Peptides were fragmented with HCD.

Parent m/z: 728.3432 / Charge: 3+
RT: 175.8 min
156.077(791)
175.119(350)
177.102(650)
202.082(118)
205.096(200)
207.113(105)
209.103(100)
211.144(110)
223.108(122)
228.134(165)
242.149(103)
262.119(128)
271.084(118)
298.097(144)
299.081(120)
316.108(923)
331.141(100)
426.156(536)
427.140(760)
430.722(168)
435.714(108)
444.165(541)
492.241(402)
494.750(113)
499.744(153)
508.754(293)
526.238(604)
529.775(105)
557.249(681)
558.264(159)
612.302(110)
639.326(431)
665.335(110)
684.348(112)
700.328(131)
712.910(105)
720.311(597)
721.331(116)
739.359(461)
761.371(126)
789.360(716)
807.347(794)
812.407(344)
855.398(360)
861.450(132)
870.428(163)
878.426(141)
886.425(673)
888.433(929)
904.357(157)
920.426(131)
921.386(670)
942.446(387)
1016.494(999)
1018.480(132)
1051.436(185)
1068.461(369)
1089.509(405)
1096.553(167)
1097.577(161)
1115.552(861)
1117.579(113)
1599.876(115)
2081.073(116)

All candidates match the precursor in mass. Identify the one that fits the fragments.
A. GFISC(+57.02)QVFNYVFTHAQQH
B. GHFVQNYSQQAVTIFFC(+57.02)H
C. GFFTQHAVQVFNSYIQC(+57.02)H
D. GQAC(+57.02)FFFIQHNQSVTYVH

It's C: GFFTQHAVQVFNSYIQC(+57.02)H. Count of matched b and y ions: 4 for A, 2 for B, 15 for C and 1 for D.

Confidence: 99%
Peaks accounted for:
156.077 y1
177.102 a2
202.082 int(NS)
205.096 b2
209.103 int(HA)
228.134 int(VQ)
242.149 int(IQ)
262.119 int(FN)
298.097 y2-H2O
316.108 y2
426.156 y3-H2O
427.140 y3-NH3
435.714 b8-H2O 2+
444.165 y3
492.241 int(SYIQ)
499.744 b9-H2O 2+
508.754 b9 2+
557.249 y4
700.328 b6-H2O
720.311 y5
761.371 a7
789.360 b7
807.347 y6
870.428 b15 2+
888.433 b8
904.357 y7-NH3
921.386 y7
1016.494 b9
1051.436 y8-NH3
1068.461 y8
1115.552 b10